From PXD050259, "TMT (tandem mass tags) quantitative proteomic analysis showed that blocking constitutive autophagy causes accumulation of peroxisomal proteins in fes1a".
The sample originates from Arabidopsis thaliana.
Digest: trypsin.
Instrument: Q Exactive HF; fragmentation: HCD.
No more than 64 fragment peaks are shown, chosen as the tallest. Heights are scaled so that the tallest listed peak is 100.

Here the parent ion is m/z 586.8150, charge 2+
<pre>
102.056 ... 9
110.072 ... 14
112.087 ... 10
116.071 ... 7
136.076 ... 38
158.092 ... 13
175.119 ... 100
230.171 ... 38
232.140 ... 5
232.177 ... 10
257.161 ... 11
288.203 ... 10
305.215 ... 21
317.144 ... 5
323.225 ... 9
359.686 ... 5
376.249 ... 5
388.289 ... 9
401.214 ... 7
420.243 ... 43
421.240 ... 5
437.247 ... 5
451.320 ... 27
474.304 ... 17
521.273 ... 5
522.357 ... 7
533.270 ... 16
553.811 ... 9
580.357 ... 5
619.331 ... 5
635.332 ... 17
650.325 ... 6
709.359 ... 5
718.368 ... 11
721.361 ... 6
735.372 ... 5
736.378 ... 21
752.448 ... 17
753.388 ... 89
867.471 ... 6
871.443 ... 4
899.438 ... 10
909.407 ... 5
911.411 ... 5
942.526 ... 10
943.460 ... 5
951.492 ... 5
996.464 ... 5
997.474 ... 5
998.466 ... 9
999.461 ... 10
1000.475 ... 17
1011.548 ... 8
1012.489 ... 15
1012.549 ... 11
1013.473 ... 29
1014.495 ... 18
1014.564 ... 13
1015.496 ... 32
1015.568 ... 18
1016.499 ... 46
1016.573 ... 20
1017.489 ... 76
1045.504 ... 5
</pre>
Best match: [+304.2071]-DSQTYVR
Match confidence: highly likely, 95%
Other possibilities: none in contention
Modifications: a TMTpro tag on the N-terminus
Elemental formula: C44[13C]7H82N12[15N]2O17
Share of listed intensity explained: 39%
Ions assigned:
112.09	immonium R-NH3
136.08	immonium Y
158.09	y1-NH3
175.12	y1
257.16	y2-NH3
305.22	intact tag
317.14	internal-SQT
420.24	b1
437.25	y3
521.27	y4-NH3
635.33	b3
718.37	b4-H2O
735.37	y6-H2O
736.38	b4
753.39	y6
871.44	a5
899.44	b5